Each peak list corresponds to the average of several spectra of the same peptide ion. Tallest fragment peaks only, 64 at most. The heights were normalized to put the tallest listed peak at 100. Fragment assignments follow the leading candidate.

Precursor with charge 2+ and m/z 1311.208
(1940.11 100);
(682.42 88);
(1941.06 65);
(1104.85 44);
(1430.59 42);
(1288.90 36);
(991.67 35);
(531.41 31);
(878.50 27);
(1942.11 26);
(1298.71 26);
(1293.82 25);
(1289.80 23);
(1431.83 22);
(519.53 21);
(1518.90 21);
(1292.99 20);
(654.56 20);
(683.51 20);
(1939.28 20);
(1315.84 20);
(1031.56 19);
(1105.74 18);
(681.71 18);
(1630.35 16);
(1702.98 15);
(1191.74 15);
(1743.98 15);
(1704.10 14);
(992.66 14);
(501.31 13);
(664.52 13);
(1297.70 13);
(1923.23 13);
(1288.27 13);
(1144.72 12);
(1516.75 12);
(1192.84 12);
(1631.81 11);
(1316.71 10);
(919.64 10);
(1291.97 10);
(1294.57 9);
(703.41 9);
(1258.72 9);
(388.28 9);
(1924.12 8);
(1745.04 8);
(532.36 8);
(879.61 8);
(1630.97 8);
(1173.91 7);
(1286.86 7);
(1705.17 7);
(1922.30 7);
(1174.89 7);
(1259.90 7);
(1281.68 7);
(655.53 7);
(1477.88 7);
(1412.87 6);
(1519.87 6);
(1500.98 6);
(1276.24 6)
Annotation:
mz,ion
1940.11,y19
682.42,b3
1941.06,y19 13C
1104.85,b7
1430.59,y14
1288.90,b9-H2O
991.67,b6
531.41,y5
878.50,b5
1298.71,y13-NH3
519.53,b2
654.56,a3
683.51,b3 13C
1315.84,y13
1031.56,y10
1105.74,b7 13C
1191.74,b8
1743.98,y17
992.66,b6 13C
501.31,b2-H2O
664.52,b3-H2O
1297.70,y13-H2O
1144.72,y11
1192.84,b8 13C
1316.71,y13 13C
703.41,y7
1258.72,y12
1745.04,y17 13C
532.36,y5 13C
879.61,b5 13C
1630.97,y16
1173.91,b8-H2O
1922.30,y19-H2O
1259.90,y12 13C
1477.88,b11
1412.87,y14-H2O
1500.98,y15-NH3
Peptide matches:
- (+304.21)-TLYPVLLSN(+0.98)GNLISQGDIEGGR (0.95)
Mods: an iTRAQ 8-plex tag on the N-terminus and deamidation on N9 | Calculated monoisotopic mass: 2620.4015 Da | Source protein: Puromycin-sensitive aminopeptidase (MPA1, Q8H0S9) | Position in protein: 154-175 | Order not shown by the fragments: T1-L2, P4-V5, I13-Q15, G16-D17, I18-R22

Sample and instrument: Organism of origin: Arabidopsis thaliana. Fragment ions were generated by CID. Low-resolution MS/MS; allow 0.5 m/z on fragment masses.